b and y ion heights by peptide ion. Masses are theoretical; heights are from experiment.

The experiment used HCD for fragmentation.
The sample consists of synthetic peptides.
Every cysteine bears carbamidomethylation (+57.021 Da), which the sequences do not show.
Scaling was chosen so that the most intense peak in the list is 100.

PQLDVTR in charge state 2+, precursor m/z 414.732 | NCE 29
175.119 16 y1
226.119 46 b2
276.167 6 y2
339.203 4 b3
375.235 28 y3
490.262 31 y4
603.346 100 y5
731.405 61 y6

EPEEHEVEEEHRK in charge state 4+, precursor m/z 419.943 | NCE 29
147.113 11 y1
220.640 42 y3++
227.103 3 b2
285.161 38 y4++
303.214 23 y2
311.627 3 b5++
349.683 33 y5++
398.195 100 y9+++
414.204 31 y6++
440.273 58 y3
441.209 29 y10+++
463.738 51 y7++
484.223 38 y11+++
516.574 29 y12+++
528.259 77 y8++
569.315 33 y4
596.789 48 y9++
661.310 5 y10++
698.358 34 y5
827.401 22 y6
926.469 6 y7

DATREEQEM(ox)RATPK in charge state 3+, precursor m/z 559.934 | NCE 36
147.113 25 y1
187.071 30 b2
244.166 100 y2
286.679 1 y5++
288.119 3 b3
345.213 6 y3
351.656 3 b6++
360.197 11 y6++
415.686 3 b7++
416.250 1 y4
444.220 6 b4
488.748 1 y8++
572.352 4 y5
573.263 20 b5
617.790 6 y10++
631.775 18 b10++
667.294 18 b11++
702.305 40 b6
717.818 83 b12++
746.365 7 y12++
766.344 3 b13++
830.364 16 b7
848.429 3 y7
959.406 24 b8

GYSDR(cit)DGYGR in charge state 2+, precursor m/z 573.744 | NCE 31
175.119 7 y1
221.092 50 b2
232.140 21 y2
308.124 13 b3
362.672 4 y6++
395.204 10 y3
423.151 4 b4
452.225 78 y4
463.702 3 y8++
567.252 100 y5
724.337 16 y6
839.364 16 y7
926.396 44 y8

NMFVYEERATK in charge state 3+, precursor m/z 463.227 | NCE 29
147.113 10 y1
246.091 15 b2
302.674 6 y5++
367.196 7 y6++
393.159 8 b3
448.727 100 y7++
475.299 5 y4
498.261 84 y8++
571.796 72 y9++
604.341 19 y5
637.316 7 y10++
733.384 36 y6
896.447 83 y7
995.516 11 y8

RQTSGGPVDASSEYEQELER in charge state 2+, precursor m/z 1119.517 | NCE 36
175.119 44 y1
285.167 4 b2
304.162 4 y2
386.215 4 b3
417.246 21 y3
473.247 2 b4
530.268 3 b5
546.288 1 y4
587.290 8 b6
674.347 24 y5
783.411 11 b8
803.389 2 y6
898.438 100 b9
911.398 2 b17++
966.453 17 y7
969.475 6 b10
1056.507 4 b11
1095.495 5 y8
1143.539 2 b12
1182.527 5 y9
1269.559 7 y10
1272.582 18 b13
1340.596 83 y11
1435.645 2 b14
1455.623 6 y12
1564.687 12 b15
1651.745 2 y14
1765.787 2 y16
1821.789 2 b17

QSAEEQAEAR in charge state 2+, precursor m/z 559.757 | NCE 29
175.119 18 y1
216.098 28 b2
246.156 67 y2
287.135 5 b3
375.199 31 y3
446.236 74 y4
574.294 83 y5
703.337 100 y6
832.380 53 y7
903.417 74 y8
990.449 34 y9

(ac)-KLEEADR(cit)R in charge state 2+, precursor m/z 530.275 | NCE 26
171.113 78 b1
175.119 33 y1
284.197 54 b2
332.204 91 y2
413.239 25 b3
445.222 25 y7++
447.231 18 y3
518.268 36 y4
542.282 14 b4
613.319 4 b5
647.311 62 y5
728.346 73 b6
776.353 85 y6
885.431 3 b7
889.437 100 y7

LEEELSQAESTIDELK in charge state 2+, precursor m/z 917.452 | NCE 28
147.113 5 y1
243.134 64 b2
260.197 11 y2
372.177 40 b3
501.219 39 b4
504.266 30 y4
805.430 27 y7
934.473 47 y8
1005.510 67 y9
1133.568 34 y10
1220.600 100 y11
1333.685 27 y12

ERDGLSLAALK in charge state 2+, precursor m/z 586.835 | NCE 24
147.113 50 y1
260.197 50 y2
286.151 5 b2
331.234 20 y3
401.178 9 b3
402.271 14 y4
421.722 28 b8++
457.241 42 b9++
513.783 13 b10++
522.314 100 y10++
602.387 7 y6
771.400 6 b7
772.493 12 y8
842.437 35 b8
887.520 20 y9
913.474 90 b9
1026.558 85 b10

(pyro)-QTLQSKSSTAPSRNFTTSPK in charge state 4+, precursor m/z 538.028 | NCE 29
147.113 4 y1
213.087 3 b2
244.166 10 y2
326.171 4 b3
378.868 18 y10+++
454.230 5 b4
519.272 4 y9++
536.950 4 y15+++
565.960 12 y16+++
567.799 100 y10++
603.317 32 y11++
608.646 4 y17+++
653.841 12 y12++
697.357 13 y13++
740.873 14 y14++
756.389 3 b7
944.468 4 b9

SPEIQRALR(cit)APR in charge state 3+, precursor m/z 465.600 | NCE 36
175.119 12 y1
185.092 21 b2
272.172 15 y2
314.135 12 b3
343.209 21 y3
356.193 1 b6++
420.762 7 y7++
484.791 27 y8++
500.294 7 y4
541.333 69 y9++
605.854 100 y10++
613.378 5 y5
654.381 13 y11++
684.415 9 y6